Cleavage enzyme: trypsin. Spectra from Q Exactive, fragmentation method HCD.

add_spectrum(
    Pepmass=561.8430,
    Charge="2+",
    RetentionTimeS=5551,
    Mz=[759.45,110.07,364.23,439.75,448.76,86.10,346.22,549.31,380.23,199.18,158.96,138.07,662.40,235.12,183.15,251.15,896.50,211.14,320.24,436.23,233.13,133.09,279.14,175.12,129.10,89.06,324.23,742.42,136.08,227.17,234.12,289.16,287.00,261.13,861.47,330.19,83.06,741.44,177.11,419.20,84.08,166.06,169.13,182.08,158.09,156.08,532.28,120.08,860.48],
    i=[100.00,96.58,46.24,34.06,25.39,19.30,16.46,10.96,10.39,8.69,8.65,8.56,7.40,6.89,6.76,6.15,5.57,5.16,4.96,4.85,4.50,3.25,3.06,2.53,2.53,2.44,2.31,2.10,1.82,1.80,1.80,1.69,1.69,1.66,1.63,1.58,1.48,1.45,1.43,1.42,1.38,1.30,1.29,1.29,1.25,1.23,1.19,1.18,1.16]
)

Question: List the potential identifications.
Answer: {"LLHPILFGGR": "99%"}

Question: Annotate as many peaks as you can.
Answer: y7 at 759.45, imm. H at 110.07, b3 at 364.23, y8++ at 448.76, imm. L/I at 86.10, b3-H2O at 346.22, y5 at 549.31, y7++ at 380.23, a2 at 199.18, y6 at 662.40, int HP at 235.12, int PI-CO at 183.15, int LH at 251.15, y8 at 896.50, int PI at 211.14, y4 at 436.23, y1 at 175.12, int PIL at 324.23, y7-NH3 at 742.42, b2 at 227.17, y3 at 289.16, y4-NH3 at 419.20, y1-NH3 at 158.09, y5-NH3 at 532.28, imm. F at 120.08